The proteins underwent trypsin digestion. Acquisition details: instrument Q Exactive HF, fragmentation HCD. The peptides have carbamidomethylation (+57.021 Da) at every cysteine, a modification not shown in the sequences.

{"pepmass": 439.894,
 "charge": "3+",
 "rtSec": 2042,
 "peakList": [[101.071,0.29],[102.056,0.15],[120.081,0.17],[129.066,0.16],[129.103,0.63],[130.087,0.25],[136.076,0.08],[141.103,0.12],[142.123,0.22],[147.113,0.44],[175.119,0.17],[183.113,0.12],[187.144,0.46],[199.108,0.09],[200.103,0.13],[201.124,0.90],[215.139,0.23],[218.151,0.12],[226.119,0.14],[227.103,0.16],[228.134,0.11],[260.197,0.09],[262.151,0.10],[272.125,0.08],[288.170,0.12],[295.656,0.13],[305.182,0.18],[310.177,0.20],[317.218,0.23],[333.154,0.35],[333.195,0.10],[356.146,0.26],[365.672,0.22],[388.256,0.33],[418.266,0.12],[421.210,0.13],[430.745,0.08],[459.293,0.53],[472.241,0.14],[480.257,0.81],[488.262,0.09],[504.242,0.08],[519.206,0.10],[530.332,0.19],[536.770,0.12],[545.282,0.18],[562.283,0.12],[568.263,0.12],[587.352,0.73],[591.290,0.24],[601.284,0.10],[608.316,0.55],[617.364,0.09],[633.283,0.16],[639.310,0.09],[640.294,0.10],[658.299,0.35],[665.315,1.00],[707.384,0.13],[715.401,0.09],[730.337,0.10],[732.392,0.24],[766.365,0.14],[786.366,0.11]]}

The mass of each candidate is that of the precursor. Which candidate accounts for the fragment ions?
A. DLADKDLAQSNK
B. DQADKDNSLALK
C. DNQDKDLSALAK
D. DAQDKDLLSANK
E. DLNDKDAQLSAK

DLNDKDAQLSAK, choice E.

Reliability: almost certain
Annotation: y1 at 147.11 | y2 at 218.15 | y3 at 305.18 | y4 at 418.27 | y6 at 617.36 | y7 at 732.39 | y8(2+) at 430.75 | y9(2+) at 488.26 | y10(2+) at 545.28 | y1-H2O at 129.10 | y1-NH3 at 130.09 | y10-NH3(2+) at 536.77 | a2 at 201.12 | imm. Q at 101.07